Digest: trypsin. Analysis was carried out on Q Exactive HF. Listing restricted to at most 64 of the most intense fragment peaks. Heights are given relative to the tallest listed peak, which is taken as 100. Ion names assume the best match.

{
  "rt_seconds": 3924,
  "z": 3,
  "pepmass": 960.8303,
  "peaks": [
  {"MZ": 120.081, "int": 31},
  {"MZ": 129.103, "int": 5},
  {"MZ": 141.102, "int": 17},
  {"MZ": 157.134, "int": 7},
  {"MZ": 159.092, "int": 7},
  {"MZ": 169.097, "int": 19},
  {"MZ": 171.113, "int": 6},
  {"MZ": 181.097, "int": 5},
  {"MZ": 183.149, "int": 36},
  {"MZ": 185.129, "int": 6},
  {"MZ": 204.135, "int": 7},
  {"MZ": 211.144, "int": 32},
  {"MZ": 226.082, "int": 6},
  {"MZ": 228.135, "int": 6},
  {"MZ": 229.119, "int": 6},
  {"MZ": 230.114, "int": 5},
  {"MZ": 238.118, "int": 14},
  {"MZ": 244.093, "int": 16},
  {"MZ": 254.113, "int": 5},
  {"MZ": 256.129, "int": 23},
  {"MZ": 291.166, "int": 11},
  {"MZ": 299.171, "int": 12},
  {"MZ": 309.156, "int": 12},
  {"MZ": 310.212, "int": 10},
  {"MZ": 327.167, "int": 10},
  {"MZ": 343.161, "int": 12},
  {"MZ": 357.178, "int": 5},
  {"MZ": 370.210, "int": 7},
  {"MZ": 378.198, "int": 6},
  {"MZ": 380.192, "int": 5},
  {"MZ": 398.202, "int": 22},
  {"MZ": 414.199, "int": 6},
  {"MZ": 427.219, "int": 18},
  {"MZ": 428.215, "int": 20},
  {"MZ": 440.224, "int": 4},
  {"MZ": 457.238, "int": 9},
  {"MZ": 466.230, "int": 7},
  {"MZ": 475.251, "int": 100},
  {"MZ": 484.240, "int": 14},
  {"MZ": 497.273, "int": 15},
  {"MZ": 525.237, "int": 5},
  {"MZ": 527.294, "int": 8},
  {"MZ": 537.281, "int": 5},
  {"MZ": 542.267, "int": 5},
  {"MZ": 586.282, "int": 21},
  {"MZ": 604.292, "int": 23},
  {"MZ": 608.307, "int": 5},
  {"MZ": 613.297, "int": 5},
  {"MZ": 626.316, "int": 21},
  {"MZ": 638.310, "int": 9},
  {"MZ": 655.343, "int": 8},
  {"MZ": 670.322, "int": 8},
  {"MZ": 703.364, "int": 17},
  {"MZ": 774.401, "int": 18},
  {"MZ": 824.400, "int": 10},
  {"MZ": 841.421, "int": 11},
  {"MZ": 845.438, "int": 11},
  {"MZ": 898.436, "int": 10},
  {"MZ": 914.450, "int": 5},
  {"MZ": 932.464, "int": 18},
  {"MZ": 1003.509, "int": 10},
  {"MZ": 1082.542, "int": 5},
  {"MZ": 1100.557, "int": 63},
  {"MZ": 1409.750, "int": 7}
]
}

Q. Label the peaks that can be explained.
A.
- 475.25: y5
- 1100.56: y12
- 183.15: internal-PI-CO
- 211.14: internal-PI
- 120.08: imm F
- 604.29: y6
- 256.13: internal-GPT
- 398.20: internal-PASAA
- 586.28: y6-H2O
- 428.22: b4
- 169.10: internal-PA
- 774.40: y8
- 932.46: y10
- 427.22: internal-PTID
- 141.10: internal-PA-CO
- 703.36: y7
- 244.09: internal-NE
- 497.27: internal-PASAAV
- 238.12: internal-GPT-H2O
- 299.17: b3
- 343.16: internal-NEV
- 291.17: y3
- 845.44: y9
- 841.42: b8
- 1003.51: y11
- 310.21: internal-PIV
- 824.40: b8-NH3
- 327.17: internal-PASA
- 898.44: b9
- 457.24: y5-H2O
- 638.31: b7-NH3
- 655.34: b7
- 204.14: y2
- 159.09: imm W
- 157.13: a2
- 1409.75: y15
- 226.08: internal-NE-H2O
- 378.20: y4
- 171.11: internal-AV
- 185.13: b2
- 228.14: internal-LN
- 229.12: internal-EV
- 230.11: internal-ASA
- 129.10: y1-H2O
- 1082.54: y12-H2O
- 357.18: internal-LNE
- 542.27: y12-NH3²⁺
- 914.45: y10-H2O

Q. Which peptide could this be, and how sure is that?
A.
- ALNEVGAWGPTIDFPIVPASAAVEPSSGK - 99%